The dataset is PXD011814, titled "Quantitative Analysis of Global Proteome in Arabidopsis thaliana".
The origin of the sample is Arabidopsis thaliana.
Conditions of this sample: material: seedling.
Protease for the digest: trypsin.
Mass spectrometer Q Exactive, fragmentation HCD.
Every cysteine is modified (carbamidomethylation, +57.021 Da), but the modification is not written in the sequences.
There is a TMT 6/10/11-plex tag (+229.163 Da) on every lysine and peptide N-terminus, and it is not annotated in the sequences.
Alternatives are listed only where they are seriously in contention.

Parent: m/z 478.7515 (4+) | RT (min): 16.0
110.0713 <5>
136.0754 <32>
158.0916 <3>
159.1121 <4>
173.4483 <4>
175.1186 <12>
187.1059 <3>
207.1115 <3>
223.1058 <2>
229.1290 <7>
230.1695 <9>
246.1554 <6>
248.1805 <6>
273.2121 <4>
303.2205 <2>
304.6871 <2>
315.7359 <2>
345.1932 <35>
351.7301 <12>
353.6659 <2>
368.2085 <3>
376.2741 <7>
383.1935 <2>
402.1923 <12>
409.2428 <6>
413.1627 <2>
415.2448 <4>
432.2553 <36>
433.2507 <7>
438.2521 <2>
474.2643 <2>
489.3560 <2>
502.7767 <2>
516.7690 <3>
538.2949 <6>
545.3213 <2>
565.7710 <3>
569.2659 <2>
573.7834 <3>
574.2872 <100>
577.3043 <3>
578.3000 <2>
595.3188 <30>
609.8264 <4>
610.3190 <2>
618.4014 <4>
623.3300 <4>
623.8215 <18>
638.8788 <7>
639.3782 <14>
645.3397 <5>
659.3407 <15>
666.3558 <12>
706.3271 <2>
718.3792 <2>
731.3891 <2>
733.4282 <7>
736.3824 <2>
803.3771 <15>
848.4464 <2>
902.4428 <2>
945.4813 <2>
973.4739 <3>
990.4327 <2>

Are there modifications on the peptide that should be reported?
The answer is no.

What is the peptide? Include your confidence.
{"DPHRPAEDVAYSVAR": 0.99}

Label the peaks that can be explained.
175.1186 y1, 246.1554 y2, 432.2553 y4, 595.3188 y5, 666.3558 y6, 345.1932 b1, 368.2085 b4++, 516.7690 b7++, 574.2872 b8++, 383.1935 b8+++, 623.8215 b9++, 659.3407 b10++, 158.0916 y1-NH3, 229.1290 y2-NH3, 577.3043 y5-H2O, 718.3792 b4-NH3, 565.7710 b8-NH3++, 159.1121 int. SV-CO, 187.1059 int. SV, 413.1627 int. PAED, 110.0713 imm(H), 136.0754 imm(Y), 230.1695 whole tag